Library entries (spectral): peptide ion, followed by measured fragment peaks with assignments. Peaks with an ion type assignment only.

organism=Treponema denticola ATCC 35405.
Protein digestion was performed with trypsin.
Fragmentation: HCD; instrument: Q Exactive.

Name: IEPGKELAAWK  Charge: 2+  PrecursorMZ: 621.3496
129.102 778 y1-H2O+
130.086 399 y1-NH3+
147.113 501 y1+
159.092 497 imm. W
215.139 999 a2+
243.134 370 b2+
283.177 334 internal-PGK
316.166 81 y2-NH3+
333.193 358 y2+
385.210 66 internal-ELAA
404.231 181 y3+
412.220 214 internal-EPGK
423.248 118 y7++
451.758 126 y8++
475.268 231 y4+
500.286 713 y9++
525.305 180 b5+
555.801 76 y10-H2O++
556.302 90 y10-H2O++ isotope
588.351 231 y5+
596.343 252 internal-PGKELA
699.387 89 y6-H2O+
717.391 246 y6+
845.488 122 y7+
902.510 353 y8+
999.564 350 y9+
P(correct): 0.99

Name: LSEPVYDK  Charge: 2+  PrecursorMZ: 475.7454
129.102 999 y1-H2O+
130.087 663 y1-NH3+
136.076 721 imm. Y
147.113 979 y1+
169.134 405 internal-PV-CO
173.129 261 a2+
183.113 240 b2-H2O+
189.087 72 internal-SE-CO
197.129 499 internal-PV
199.072 121 internal-SE-H2O
201.124 202 b2+
217.082 112 internal-SE
244.130 60 y2-H2O+
262.140 311 y2+
279.097 36 internal-YD
311.165 61 y5++
312.156 59 b3-H2O+
314.136 72 internal-SEP
360.191 137 internal-PVY
407.194 25 y3-H2O+
425.204 666 y3+
524.272 94 y4+
603.309 24 y5-H2O+
621.326 507 y5+
750.374 28 y6+
837.397 150 y7+
P(correct): 0.99

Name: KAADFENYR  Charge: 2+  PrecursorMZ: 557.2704
120.081 189 imm. F
136.076 166 imm. Y
158.093 127 y1-NH3+
175.119 443 y1+
182.129 111 b2-H2O+
183.113 165 b2-NH3+
185.092 75 b4-NH3++
200.140 96 b2+
235.108 53 internal-DF-CO
250.119 68 internal-NY-CO
253.167 55 b3-H2O+
254.149 53 b3-NH3+
258.109 83 internal-AAD
263.103 39 internal-DF
271.176 73 b3+
277.118 70 internal-FE
278.115 40 internal-NY
321.156 102 y2-NH3+
338.182 83 y2+
386.205 40 b4+
391.162 67 internal-FEN
392.145 42 internal-DFE
435.198 144 y3-NH3+
452.225 263 y3+
463.183 41 internal-ADFE
581.269 114 y4+
711.315 44 y5-NH3+
728.337 999 y5+
914.400 795 y7+
968.416 42 y8-NH3+
985.437 930 y8+
P(correct): 0.99

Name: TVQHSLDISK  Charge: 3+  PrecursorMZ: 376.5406
129.102 555 y1-H2O+
130.086 293 y1-NH3+
147.113 300 y1+
173.129 999 a2+
183.113 35 b2-H2O+
201.123 212 b2+
216.135 107 y2-H2O+
217.118 15 y2-NH3+
225.099 103 internal-HS
228.135 17 internal-VQ
229.118 48 internal-LD
234.145 392 y2+
266.125 46 internal-QH
316.150 162 internal-SLD
338.183 14 internal-HSL
347.228 127 y3+
365.193 34 internal-VQH
391.214 31 y7-H2O++
400.220 47 y7++
448.231 17 b4-H2O+
449.217 29 b4-NH3+
453.210 121 internal-HSLD
455.243 53 y8-H2O++
455.739 59 y8-NH3++
462.256 89 y4+
575.340 46 y5+
644.364 14 y6-H2O+
662.373 126 y6+
763.372 15 b7-H2O+
799.432 61 y7+
P(correct): 0.99

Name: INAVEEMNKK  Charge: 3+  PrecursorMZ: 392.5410
129.102 999 y1-H2O+
130.086 250 y1-NH3+
147.113 334 y1+
211.108 102 b2-NH3+
228.135 116 b2+
275.209 121 y2+
285.156 94 internal-NAV
299.172 60 b3+
358.162 57 internal-VEE
372.223 58 y3-NH3+
380.687 70 y6-H2O++
389.252 144 y3+
520.292 135 y4+
631.324 59 y5-H2O+
649.334 120 y5+
760.365 94 y6-H2O+
778.378 225 y6+
877.445 69 y7+
P(correct): 0.99